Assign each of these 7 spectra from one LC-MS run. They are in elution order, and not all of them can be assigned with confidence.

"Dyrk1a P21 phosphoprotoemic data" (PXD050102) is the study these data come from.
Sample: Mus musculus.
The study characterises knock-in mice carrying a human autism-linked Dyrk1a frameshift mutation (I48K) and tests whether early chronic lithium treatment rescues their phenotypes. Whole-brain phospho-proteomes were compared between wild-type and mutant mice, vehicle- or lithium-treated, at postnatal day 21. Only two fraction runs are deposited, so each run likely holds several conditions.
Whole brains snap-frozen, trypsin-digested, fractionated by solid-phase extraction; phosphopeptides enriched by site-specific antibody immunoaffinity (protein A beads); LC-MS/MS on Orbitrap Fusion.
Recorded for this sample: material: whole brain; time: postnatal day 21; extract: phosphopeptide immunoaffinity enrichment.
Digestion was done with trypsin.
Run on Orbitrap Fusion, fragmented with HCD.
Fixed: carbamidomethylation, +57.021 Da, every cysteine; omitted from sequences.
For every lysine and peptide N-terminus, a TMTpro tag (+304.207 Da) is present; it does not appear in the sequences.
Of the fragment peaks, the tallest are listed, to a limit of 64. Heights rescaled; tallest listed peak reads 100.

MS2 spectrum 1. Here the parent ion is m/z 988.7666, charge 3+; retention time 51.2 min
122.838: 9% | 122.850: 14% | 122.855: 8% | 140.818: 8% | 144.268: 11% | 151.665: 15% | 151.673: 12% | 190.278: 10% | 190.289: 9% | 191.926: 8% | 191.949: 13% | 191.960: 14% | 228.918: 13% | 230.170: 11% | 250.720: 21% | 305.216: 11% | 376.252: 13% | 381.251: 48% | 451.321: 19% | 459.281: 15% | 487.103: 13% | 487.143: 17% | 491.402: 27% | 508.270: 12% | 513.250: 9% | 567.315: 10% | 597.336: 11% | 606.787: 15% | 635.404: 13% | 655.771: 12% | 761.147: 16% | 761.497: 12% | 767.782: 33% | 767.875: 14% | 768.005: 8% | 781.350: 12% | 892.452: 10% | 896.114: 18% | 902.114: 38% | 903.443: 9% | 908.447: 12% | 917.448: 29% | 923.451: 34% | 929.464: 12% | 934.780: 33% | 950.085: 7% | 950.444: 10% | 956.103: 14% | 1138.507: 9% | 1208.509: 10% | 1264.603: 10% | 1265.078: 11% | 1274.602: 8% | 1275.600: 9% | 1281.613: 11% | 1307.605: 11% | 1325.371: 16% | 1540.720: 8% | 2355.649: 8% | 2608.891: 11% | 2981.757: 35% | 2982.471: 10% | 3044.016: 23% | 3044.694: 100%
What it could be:
* AM[+15.9949]AEEDNGS[+79.9663]IGEETDSS[+79.9663]PGRK, probability 75%
* AM[+15.9949]AEEDNGSIGEET[+79.9663]DSS[+79.9663]PGRK, probability 10%
* AM[+15.9949]AEEDNGS[+79.9663]IGEETDS[+79.9663]SPGRK, probability 5%
Protein match: Stromal interaction molecule 1 (Stim1, P70302)
Protein's organism: Mus musculus
Ions assigned (best match):
| m/z | ion |
|---|---|
| 451.32 | y1 |
| 761.50 | y4 |
| 381.25 | y4 2+ |
| 508.27 | y6 2+ |
| 376.25 | b1 |
| 1138.51 | b8 |
| 459.28 | y6-H3PO4 2+ |
| 567.32 | y8-H3PO4 2+ |
| 950.44 | y15-H3PO4 2+ |
| 903.44 | b6-CH4SO |
| 1208.51 | b20-H3PO4 2+ |
| 956.10 | parent-H3PO4 3+ |
| 305.22 | tag ion |

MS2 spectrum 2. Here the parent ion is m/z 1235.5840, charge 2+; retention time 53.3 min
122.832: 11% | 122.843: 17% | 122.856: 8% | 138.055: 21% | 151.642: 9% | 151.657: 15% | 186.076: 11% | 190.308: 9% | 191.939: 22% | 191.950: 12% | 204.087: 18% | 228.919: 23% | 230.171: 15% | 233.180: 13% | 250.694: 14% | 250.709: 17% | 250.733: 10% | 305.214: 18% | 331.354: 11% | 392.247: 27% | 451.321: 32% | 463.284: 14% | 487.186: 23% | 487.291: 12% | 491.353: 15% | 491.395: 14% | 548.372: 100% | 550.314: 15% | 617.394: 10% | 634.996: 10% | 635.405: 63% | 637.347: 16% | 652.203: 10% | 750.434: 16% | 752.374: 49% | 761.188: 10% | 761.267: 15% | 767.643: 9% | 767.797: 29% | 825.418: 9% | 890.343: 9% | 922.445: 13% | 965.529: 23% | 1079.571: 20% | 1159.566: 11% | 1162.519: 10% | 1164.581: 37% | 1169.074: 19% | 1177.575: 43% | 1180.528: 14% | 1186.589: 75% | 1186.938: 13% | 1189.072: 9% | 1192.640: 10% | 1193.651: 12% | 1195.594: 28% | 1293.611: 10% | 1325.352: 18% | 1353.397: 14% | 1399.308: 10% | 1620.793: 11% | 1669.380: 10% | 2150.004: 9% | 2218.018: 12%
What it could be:
* SASSDTS[+79.9663]EELNSQDSPK, probability 60%
* SASSDT[+79.9663]SEELNSQDSPK, probability 40%
Protein match: Na(+)/H(+) exchange regulatory cofactor NHE-RF1 (Nherf1, P70441)
Protein's organism: Mus musculus
Ions assigned (best match):
| m/z | ion |
|---|---|
| 451.32 | y1 |
| 548.37 | y2 |
| 635.41 | y3 |
| 750.43 | y4 |
| 965.53 | y6 |
| 1079.57 | y7 |
| 1192.64 | y8 |
| 392.25 | b1 |
| 463.28 | b2 |
| 550.31 | b3 |
| 637.35 | b4 |
| 752.37 | b5 |
| 617.39 | y3-H2O |
| 1620.79 | y12-H3PO4 |
| 922.45 | b7-H3PO4 |
| 1180.53 | b9-H3PO4 |
| 1293.61 | b10-H3PO4 |
| 1186.59 | parent-H3PO4 2+ |
| 305.21 | tag ion |
| 1193.65 | y8 M+1 |

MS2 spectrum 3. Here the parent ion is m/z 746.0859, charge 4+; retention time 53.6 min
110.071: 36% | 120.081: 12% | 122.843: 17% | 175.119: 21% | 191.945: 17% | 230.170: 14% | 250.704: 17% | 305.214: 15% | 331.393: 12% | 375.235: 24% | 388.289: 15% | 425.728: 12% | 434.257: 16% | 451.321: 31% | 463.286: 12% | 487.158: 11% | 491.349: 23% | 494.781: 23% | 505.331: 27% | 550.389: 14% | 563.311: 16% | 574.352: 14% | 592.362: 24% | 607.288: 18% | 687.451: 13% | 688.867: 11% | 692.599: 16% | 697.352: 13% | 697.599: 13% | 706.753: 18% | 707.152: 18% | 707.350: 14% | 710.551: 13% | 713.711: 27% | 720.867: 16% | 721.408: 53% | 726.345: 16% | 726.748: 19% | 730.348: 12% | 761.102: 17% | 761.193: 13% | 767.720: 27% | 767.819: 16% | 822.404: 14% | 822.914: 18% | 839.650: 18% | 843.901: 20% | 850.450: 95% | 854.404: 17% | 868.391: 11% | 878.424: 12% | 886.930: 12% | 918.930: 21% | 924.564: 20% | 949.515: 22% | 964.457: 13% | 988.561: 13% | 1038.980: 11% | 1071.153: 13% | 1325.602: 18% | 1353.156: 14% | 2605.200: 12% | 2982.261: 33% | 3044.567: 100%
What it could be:
* SLSEEVES[+79.9663]S[+79.9663]EGEEHPGM[+15.9949]HVK, probability 99%
Protein match: A kinase anchor protein 11 (Akap11, E9Q777)
Protein's organism: Mus musculus
Ions assigned:
| m/z | ion |
|---|---|
| 451.32 | y1 |
| 550.39 | y2 |
| 687.45 | y3 |
| 988.56 | y6 |
| 494.78 | y6 2+ |
| 563.31 | y7 2+ |
| 720.87 | y10 2+ |
| 505.33 | b2 |
| 592.36 | b3 |
| 721.41 | b4 |
| 850.45 | b5 |
| 949.52 | b6 |
| 924.56 | y6-CH4SO |
| 688.87 | y10-CH4SO 2+ |
| 574.35 | b3-H2O |
| 110.07 | Imm-H |
| 305.21 | tag ion |

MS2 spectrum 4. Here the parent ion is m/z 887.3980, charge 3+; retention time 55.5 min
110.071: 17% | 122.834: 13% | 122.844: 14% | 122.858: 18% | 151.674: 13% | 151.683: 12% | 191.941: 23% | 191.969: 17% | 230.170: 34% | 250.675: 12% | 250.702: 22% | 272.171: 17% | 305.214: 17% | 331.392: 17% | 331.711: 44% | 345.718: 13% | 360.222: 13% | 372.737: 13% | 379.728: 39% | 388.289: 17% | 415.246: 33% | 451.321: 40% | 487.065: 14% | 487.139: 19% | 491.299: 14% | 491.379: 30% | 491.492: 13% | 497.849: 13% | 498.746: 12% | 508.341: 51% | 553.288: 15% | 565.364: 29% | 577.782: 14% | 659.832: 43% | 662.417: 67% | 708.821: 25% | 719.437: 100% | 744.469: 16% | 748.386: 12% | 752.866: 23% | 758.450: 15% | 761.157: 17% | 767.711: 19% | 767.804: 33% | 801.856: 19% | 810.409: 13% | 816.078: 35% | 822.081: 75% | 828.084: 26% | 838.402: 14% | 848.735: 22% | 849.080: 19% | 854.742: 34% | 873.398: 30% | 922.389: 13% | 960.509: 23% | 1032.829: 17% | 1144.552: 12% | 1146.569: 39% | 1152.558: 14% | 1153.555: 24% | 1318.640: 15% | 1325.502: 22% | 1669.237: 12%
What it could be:
* LRDS[+79.9663]ASSAEDGEGS[+79.9663]DGPGGK, probability 90%
Protein match: Sterile alpha motif domain-containing protein 14 (Samd14, Q8K070)
Protein's organism: Mus musculus
Ions assigned:
| m/z | ion |
|---|---|
| 451.32 | y1 |
| 508.34 | y2 |
| 565.36 | y3 |
| 662.42 | y4 |
| 331.71 | y4 2+ |
| 719.44 | y5 |
| 360.22 | y5 2+ |
| 708.82 | b10 2+ |
| 801.86 | b12 2+ |
| 960.51 | y8-H3PO4 |
| 1146.57 | y10-H3PO4 |
| 758.45 | b4-H3PO4 |
| 379.73 | b4-H3PO4 2+ |
| 415.25 | b5-H3PO4 2+ |
| 498.75 | b6-H2O 2+ |
| 577.78 | b8-H2O 2+ |
| 659.83 | b10-H3PO4 2+ |
| 752.87 | b12-H3PO4 2+ |
| 922.39 | b15-H3PO4 2+ |
| 854.74 | parent-H3PO4 3+ |
| 305.21 | tag ion |

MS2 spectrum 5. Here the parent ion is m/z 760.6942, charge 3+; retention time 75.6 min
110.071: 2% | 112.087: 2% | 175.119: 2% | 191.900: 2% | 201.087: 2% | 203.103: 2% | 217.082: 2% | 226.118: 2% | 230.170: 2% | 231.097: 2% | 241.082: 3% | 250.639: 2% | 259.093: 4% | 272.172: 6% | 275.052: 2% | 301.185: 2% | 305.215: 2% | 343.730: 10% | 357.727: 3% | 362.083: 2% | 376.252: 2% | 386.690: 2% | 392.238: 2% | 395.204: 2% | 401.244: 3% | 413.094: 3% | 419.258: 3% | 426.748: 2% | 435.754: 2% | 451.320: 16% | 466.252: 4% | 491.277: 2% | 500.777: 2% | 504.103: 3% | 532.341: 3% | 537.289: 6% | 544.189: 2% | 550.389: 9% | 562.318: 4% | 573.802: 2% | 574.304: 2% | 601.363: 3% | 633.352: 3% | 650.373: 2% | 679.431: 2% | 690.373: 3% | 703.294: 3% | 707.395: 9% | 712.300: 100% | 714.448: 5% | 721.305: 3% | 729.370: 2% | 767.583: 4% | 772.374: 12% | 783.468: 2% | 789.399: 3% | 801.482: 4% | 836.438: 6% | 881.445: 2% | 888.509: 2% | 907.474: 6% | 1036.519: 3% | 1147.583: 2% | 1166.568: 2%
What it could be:
* NIS[+79.9663]LSSEEEAEGLAGHPR, probability 90%
Protein match: Rab-like protein 6 (Rabl6, Q5U3K5)
Protein's organism: Mus musculus
Ions assigned:
| m/z | ion |
|---|---|
| 175.12 | y1 |
| 272.17 | y2 |
| 466.25 | y4 |
| 537.29 | y5 |
| 650.37 | y6 |
| 707.40 | y7 |
| 836.44 | y8 |
| 907.47 | y9 |
| 1036.52 | y10 |
| 419.26 | b1 |
| 532.34 | b2 |
| 633.35 | y6-NH3 |
| 690.37 | y7-NH3 |
| 601.36 | b3-H3PO4 |
| 714.45 | b4-H3PO4 |
| 801.48 | b5-H3PO4 |
| 881.45 | b5-H2O |
| 888.51 | b6-H3PO4 |
| 110.07 | Imm-H |
| 112.09 | Imm-R-NH3 |
| 305.22 | tag ion |

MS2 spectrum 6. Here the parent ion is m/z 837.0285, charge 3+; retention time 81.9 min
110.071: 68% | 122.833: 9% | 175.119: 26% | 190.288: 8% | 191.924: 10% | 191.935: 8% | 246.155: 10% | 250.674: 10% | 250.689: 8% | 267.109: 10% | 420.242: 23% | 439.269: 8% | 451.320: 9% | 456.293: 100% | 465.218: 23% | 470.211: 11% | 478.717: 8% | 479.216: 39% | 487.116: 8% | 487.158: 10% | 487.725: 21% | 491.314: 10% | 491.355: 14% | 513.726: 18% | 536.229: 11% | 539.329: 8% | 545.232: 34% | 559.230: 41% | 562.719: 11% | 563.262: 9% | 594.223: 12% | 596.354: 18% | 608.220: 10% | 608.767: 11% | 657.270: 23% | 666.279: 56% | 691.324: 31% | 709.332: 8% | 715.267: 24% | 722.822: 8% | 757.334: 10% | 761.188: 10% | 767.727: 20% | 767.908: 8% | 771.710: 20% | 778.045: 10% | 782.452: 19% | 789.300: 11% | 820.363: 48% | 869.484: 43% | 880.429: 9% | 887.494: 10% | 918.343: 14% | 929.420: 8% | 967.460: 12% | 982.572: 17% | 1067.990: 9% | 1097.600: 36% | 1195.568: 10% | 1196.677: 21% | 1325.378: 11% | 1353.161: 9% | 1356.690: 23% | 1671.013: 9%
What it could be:
* DS[+79.9663]SDEHCVDISSVGT[+79.9663]PLAR, probability 55%
* DSS[+79.9663]DEHCVDISSVGT[+79.9663]PLAR, probability 40%
Protein match: Voltage-dependent R-type calcium channel subunit alpha-1E (Cacna1e, Q61290)
Protein's organism: Mus musculus
Ions assigned (best match):
| m/z | ion |
|---|---|
| 175.12 | y1 |
| 246.16 | y2 |
| 456.29 | y4 |
| 880.43 | y8 |
| 967.46 | y9 |
| 1195.57 | y11 |
| 420.24 | b1 |
| 789.30 | b4 |
| 918.34 | b5 |
| 608.22 | b7 2+ |
| 715.27 | b9 2+ |
| 439.27 | y4-NH3 |
| 539.33 | y5-H3PO4 |
| 596.35 | y6-H3PO4 |
| 782.45 | y8-H3PO4 |
| 869.48 | y9-H3PO4 |
| 982.57 | y10-H3PO4 |
| 1097.60 | y11-H3PO4 |
| 1356.69 | y13-H3PO4 |
| 691.32 | b4-H3PO4 |
| 820.36 | b5-H3PO4 |
| 479.22 | b6-H3PO4 2+ |
| 559.23 | b7-H3PO4 2+ |
| 608.77 | b8-H3PO4 2+ |
| 666.28 | b9-H3PO4 2+ |
| 722.82 | b10-H3PO4 2+ |
| 267.11 | int. EH |
| 110.07 | Imm-H |

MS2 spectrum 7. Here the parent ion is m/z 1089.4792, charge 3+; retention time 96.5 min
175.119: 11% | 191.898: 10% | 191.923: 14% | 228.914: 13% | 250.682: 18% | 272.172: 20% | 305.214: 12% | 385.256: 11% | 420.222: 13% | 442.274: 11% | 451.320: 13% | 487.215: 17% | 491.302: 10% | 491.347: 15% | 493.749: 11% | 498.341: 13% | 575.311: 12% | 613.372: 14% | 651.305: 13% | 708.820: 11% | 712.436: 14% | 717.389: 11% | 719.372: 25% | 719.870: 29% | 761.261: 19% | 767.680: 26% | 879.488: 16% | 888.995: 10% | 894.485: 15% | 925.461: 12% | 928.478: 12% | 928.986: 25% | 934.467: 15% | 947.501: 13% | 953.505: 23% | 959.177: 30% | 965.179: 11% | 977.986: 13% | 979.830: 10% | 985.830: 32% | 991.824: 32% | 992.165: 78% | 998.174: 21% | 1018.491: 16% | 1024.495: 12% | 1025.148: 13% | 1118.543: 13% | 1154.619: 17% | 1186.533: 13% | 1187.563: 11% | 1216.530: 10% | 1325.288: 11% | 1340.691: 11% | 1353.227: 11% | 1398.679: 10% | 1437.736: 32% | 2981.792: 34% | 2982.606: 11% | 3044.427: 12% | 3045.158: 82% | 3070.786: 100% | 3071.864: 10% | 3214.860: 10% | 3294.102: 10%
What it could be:
* HSTSAT[+79.9663]DEGEDGEEPGEGGNDVVDLLPR, probability 80%
* HS[+79.9663]TSATDEGEDGEEPGEGGNDVVDLLPR, probability 10%
* HSTS[+79.9663]ATDEGEDGEEPGEGGNDVVDLLPR, probability 5%
Protein match: Cytoskeleton-associated protein 5 (Ckap5, A2AGT5)
Protein's organism: Mus musculus
Ions assigned (best match):
| m/z | ion |
|---|---|
| 175.12 | y1 |
| 272.17 | y2 |
| 385.26 | y3 |
| 498.34 | y4 |
| 613.37 | y5 |
| 712.44 | y6 |
| 1154.62 | y11 |
| 1340.69 | y13 |
| 1437.74 | y14 |
| 719.37 | y14 2+ |
| 442.27 | b1 |
| 717.39 | b4 |
| 493.75 | b7-H3PO4 2+ |
| 651.31 | b10-H3PO4 2+ |
| 708.82 | b11-H3PO4 2+ |
| 305.21 | tag ion |
| 719.87 | y14 2+ M+1 |